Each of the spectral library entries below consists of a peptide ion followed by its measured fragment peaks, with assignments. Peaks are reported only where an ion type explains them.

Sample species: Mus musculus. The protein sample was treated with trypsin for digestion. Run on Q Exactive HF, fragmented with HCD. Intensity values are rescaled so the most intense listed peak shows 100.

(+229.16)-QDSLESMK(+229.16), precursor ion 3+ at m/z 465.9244
376.276 100 = y1+
560.288 91 = b3+
473.256 80 = b2+
594.348 46 = y3+
230.170 43 = intact tag
102.055 31 = immonium E
507.316 31 = y2+
673.372 28 = b4+
542.277 25 = b3-H2O+
645.377 21 = a4+
532.293 20 = a3+
358.229 19 = b1+
104.053 15 = immonium M
723.391 12 = y4+
802.415 12 = b5+
705.381 10 = y4-H2O+
655.361 6 = b4-H2O+
330.234 5 = a1+
243.134 5 = int(LE)
774.419 4 = a5+
576.337 3 = y3-H2O+
871.435 3 = b6-H2O+
889.445 2 = b6+
359.249 2 = y1-NH3+
How sure: 0.99

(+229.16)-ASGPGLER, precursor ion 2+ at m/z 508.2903
175.119 100 = y1+
599.335 97 = b5+
230.170 66 = intact tag
445.260 39 = b3+
684.424 33 = a6+
712.419 30 = b6+
715.372 25 = y7+
273.212 20 = a1+
158.092 18 = y1-NH3+
388.239 17 = b2+
301.207 16 = b1+
112.087 13 = immonium R-NH3
841.463 12 = b7+
628.341 11 = y6+
102.055 11 = immonium E
571.341 9 = a5+
611.314 9 = y6-NH3+
554.293 8 = y5-NH3+
287.135 8 = y2-NH3+
813.465 7 = a7+
571.318 7 = y5+
155.081 6 = int(GP)
698.345 5 = y7-NH3+
360.244 5 = a2+
212.103 4 = int(GPG)
243.134 4 = int(LE)
397.208 4 = int(PGLE)
268.165 4 = int(PGL)
157.108 4 = y1-H2O+
How sure: 0.99

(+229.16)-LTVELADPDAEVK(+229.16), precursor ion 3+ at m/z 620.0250
672.413 100 = b4+
376.276 67 = y1+
475.344 56 = y2+
213.087 52 = int(DP)
971.561 40 = b7+
785.497 30 = b5+
675.424 30 = y4+
230.170 29 = intact tag
604.387 28 = y3+
444.302 25 = b2+
543.370 25 = b3+
790.451 21 = y5+
284.124 19 = int(ADP)
185.092 18 = int(DP-CO)
343.254 17 = b1+
887.503 16 = y6+
856.534 14 = b6+
328.114 12 = int(DPD)
644.418 11 = a4+
413.167 9 = int(PDAE)
515.376 8 = a3+
102.055 7 = immonium E
315.259 7 = a1+
586.376 6 = y3-H2O+
757.502 5 = a5+
525.360 4 = b3-H2O+
187.071 4 = int(AD)
300.155 4 = int(LAD)
201.087 3 = int(AE)
426.291 3 = b2-H2O+
416.307 3 = a2+
953.550 3 = b7-H2O+
185.129 3 = int(LA)
444.256 2 = y6++
399.151 2 = int(ADPD)
772.439 2 = y5-H2O+
173.092 2 = int(AE-CO)
316.114 2 = int(DAE)
159.076 2 = int(AD-CO)
657.414 2 = y4-H2O+
869.494 2 = y6-H2O+
767.486 2 = b5-H2O+
157.134 2 = int(LA-CO)
How sure: 0.99